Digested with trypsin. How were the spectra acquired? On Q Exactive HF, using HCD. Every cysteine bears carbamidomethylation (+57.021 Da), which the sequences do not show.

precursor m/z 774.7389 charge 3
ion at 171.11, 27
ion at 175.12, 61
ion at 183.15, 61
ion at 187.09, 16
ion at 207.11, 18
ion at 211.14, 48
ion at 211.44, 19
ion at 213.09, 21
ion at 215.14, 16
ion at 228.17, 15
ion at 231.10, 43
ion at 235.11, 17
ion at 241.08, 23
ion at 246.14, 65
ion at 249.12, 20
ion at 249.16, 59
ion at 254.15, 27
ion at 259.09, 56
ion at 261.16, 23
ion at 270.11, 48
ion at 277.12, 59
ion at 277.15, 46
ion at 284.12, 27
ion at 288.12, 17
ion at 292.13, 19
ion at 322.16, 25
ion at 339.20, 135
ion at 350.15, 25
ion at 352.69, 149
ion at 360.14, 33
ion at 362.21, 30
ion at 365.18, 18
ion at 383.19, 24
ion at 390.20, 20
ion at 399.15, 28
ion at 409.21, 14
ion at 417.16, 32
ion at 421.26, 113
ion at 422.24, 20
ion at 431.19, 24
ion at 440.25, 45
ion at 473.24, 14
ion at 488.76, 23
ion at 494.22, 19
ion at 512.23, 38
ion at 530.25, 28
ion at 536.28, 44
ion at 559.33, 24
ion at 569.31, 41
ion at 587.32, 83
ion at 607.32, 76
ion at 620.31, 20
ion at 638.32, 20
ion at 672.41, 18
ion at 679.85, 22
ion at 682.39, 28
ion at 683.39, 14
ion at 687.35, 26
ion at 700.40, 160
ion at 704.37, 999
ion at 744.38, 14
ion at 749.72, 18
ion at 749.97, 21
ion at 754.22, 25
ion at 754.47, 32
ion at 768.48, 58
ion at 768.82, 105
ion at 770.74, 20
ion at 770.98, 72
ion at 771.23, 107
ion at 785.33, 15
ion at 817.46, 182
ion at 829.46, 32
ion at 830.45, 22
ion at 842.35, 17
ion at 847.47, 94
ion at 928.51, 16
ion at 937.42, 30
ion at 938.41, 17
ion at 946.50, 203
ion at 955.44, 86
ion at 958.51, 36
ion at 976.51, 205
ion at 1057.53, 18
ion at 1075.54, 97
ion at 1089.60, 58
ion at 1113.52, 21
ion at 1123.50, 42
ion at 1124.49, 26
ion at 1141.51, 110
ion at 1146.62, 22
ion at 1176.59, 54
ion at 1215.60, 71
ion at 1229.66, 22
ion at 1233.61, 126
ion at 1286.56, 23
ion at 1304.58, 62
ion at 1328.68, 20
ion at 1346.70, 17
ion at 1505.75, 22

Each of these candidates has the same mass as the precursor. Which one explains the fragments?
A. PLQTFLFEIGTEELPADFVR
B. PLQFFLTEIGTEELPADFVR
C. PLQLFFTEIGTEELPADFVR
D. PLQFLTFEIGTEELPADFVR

The peptide is PLQTFLFEIGTEELPADFVR (A). Matched b and y ions stand at 22 for A, 19 for B, 19 for C and 20 for D.

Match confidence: confident, 99%
Peak annotations: internal-IG 171.11, y(1) 175.12, a(2) 183.15, b(2) 211.14, internal-TE-H2O 213.09, internal-TE 231.10, internal-EE-H2O 241.08, internal-TF 249.12, internal-EE 259.09, internal-FL 261.16, internal-GTE-H2O 270.11, internal-FE 277.12, internal-PAD 284.12, internal-GTE 288.12, b(3) 339.20, y(6)++ 352.69, internal-TEE 360.14, internal-TFL 362.21, internal-LFE 390.20, internal-GTEE 417.16, y(3) 421.26, b(4)-H2O 422.24, internal-PADF 431.19, b(4) 440.25, y(4) 536.28, a(5) 559.33, b(5)-H2O 569.31, b(5) 587.32, y(5) 607.32, a(6) 672.41, b(6)-H2O 682.39, y(6)-NH3 687.35, b(6) 700.40, y(6) 704.37, y(7) 817.46, b(7)-H2O 829.46, b(7)-NH3 830.45, b(7) 847.47, y(8) 946.50, b(8)-H2O 958.51, b(8) 976.51, y(9)-H2O 1057.53, y(9) 1075.54, b(9) 1089.60, b(10) 1146.62, y(10) 1176.59, y(11)-H2O 1215.60, b(11)-H2O 1229.66, y(11) 1233.61, y(12)-H2O 1328.68, y(12) 1346.70, b(13) 1505.75